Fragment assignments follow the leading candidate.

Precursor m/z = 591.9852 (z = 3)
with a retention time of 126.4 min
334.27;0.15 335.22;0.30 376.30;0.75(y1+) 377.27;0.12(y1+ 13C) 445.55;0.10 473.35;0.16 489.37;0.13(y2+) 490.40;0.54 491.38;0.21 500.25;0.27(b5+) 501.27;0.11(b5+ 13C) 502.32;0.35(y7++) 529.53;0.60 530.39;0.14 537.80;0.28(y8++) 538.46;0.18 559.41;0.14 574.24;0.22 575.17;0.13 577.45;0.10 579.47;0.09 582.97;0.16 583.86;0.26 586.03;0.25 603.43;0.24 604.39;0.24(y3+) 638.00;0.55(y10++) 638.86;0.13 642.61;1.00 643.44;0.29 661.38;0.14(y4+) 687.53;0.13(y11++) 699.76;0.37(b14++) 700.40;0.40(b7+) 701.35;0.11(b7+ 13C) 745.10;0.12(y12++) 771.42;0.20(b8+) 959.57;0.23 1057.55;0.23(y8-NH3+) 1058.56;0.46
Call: GEVDVSLANVEGDLK[TMT6plex], secure, 99%
Mods: a TMT 6/10/11-plex tag on K15
Elemental formula: C73[13C]4H129N18[15N]O28
Intensity explained: 42%
Bond coverage: 9 of 14
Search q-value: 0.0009
Source protein: Neuroblast differentiation-associated protein AHNAK (AHNAK, Q09666)
Position in protein: 3235-3249
Organism: Homo sapiens
Precursor neutral mass: 1772.934 Da

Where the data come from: Organism(s): Homo sapiens. Digestion: trypsin. Acquisition details: instrument Orbitrap Fusion, fragmentation CID. Fragment masses are of low resolution, good to about 0.5 m/z.